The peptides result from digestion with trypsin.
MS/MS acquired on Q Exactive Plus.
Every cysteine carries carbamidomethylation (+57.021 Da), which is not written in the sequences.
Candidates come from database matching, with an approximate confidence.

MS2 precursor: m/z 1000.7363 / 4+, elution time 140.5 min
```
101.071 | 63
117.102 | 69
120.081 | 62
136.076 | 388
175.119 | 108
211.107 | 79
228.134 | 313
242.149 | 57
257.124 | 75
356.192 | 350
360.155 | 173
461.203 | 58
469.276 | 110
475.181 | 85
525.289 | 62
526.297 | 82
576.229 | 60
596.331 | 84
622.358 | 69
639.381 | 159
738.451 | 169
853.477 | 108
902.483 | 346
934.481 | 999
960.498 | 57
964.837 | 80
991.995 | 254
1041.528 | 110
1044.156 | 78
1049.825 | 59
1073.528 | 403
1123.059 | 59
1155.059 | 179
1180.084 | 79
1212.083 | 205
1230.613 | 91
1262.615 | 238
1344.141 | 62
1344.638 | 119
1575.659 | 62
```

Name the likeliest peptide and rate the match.
1. VQQLGLVDPFDTYTNYYDPNLRPM(+15.99)TFAEVAAAAHR, 99%

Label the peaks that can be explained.
y17^2	934.481
y19^2	1073.528
imm(Y)	136.076
b3	356.192
y17-CH4SO^2	902.483
b2	228.134
y18^2	991.995
y22^2	1262.615
y21^2	1212.083
y20^2	1155.059
internal DPF	360.155
b7	738.451
b6	639.381
y23^2 M+1	1344.638
b4	469.276
y19-CH4SO^2	1041.528
b8	853.477
y1	175.119
y22-CH4SO^2	1230.613
internal DPFD	475.181
y6	596.331
b5	526.297
y21-CH4SO^2	1180.084
b2-NH3	211.107
internal QQ	257.124
b6-NH3	622.358
imm(Q)	101.071
y23^2	1344.141
y5	525.289
imm(F)	120.081
y20-CH4SO^2	1123.059
y27^3	1049.825
internal PFDT	461.203
internal QL	242.149

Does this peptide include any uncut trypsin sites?
Missed sites: 0.

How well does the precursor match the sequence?
The theoretical value, m/z 1000.7388, yields a relative error of -2.5 ppm.

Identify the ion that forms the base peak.
The m/z 934.481 peak is y17^2, meaning the last 17 residues (PNLRPMTFAEVAAAAHR), charge 2+.